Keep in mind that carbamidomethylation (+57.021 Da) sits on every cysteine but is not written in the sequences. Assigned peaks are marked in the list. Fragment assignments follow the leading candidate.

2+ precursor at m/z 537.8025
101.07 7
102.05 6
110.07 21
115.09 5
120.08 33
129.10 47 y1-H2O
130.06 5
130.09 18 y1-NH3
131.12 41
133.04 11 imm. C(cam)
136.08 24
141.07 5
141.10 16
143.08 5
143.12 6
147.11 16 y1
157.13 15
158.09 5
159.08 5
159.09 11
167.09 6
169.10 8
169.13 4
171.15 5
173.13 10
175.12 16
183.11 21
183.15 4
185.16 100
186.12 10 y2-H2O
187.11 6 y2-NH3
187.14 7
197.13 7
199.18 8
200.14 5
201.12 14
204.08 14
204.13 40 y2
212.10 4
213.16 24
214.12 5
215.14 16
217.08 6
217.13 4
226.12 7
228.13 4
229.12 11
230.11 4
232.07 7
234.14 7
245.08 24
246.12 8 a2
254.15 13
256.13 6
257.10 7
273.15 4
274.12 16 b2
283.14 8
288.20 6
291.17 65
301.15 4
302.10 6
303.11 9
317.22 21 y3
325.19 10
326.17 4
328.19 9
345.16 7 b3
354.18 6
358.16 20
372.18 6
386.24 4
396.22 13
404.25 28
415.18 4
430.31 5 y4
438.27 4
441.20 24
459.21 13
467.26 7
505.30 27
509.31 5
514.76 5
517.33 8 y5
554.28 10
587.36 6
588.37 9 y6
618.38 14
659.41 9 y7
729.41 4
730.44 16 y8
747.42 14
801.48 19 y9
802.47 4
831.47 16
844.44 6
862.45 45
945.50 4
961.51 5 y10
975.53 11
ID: LCAAAASILGK
Conf.: confident
Calculated monoisotopic mass: 1073.5903 Da
Bond coverage: 10 of 10
Measured neutral mass: 1073.590 Da
Residues whose order the peaks leave open: none

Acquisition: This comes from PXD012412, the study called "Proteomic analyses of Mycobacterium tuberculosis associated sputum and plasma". Species listed for the study: Mycobacterium tuberculosis and Homo sapiens. The sample: extract: FASP tryptic digest. Proteolytic enzyme: trypsin. Tandem mass spectra were obtained on Q Exactive by means of HCD fragmentation.